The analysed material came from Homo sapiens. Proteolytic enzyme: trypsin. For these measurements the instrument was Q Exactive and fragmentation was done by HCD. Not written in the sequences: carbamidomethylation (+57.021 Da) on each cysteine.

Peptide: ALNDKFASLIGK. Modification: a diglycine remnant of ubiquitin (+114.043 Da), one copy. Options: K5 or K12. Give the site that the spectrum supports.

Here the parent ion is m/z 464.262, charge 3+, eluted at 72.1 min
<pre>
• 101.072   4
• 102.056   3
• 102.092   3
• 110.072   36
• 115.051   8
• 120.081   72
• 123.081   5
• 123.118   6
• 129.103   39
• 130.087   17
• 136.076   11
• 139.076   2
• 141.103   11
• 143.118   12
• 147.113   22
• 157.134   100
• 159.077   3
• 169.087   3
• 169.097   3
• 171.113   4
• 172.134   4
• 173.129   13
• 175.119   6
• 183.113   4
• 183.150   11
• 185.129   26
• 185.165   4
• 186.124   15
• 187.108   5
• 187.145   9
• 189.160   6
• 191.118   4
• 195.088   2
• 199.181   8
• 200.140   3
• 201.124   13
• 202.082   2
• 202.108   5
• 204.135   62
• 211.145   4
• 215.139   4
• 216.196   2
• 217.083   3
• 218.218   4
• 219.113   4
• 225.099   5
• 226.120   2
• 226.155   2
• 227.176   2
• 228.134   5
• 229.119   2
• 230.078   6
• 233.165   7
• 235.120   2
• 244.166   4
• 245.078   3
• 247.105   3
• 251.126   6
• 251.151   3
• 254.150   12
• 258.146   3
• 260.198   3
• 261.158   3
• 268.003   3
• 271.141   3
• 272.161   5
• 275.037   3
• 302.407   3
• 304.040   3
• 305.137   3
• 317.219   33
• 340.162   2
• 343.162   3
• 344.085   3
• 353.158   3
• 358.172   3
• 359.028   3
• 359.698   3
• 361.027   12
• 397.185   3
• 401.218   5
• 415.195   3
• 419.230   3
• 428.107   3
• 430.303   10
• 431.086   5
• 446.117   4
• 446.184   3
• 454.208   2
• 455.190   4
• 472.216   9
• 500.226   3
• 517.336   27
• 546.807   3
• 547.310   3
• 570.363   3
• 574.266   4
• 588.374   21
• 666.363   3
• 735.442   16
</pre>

The ion evidence from y2 at 204.135, y3 at 317.219 and y5 at 517.336 matches a modified K5 and not a modification on K12. K5 is the modified position, so the peptide reads ALNDK[GG]FASLIGK.

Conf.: firm
Annotated peaks: y1 at 147.113, y2 at 204.135, y3 at 317.219, y4 at 430.303, y5 at 517.336, y6 at 588.374, y7 at 735.442, y9²⁺ at 546.807, b2 at 185.129, y1-H2O at 129.103, y1-NH3 at 130.087, y2-H2O at 186.124, y2-NH3 at 187.108, y6-H2O at 570.363, a2 at 157.134, internal-IG-CO at 143.118, internal-AS at 159.077, internal-IG at 171.113, internal-SL-CO at 173.129, internal-SL-H2O at 183.113, internal-FA-CO at 191.118, internal-LI-CO at 199.181, internal-LN-CO at 200.140, internal-SL at 201.124, internal-ND-CO at 202.082, internal-FA at 219.113, internal-LI at 227.176, internal-LN at 228.134, internal-ND at 230.078, internal-ASL-H2O at 254.150, internal-ASL at 272.161, internal-LND at 343.162, internal-DK[GG] at 358.172, internal-FASL at 419.230, internal-NDK[GG] at 472.216, imm. F at 120.081, y9²⁺ iso1 at 547.310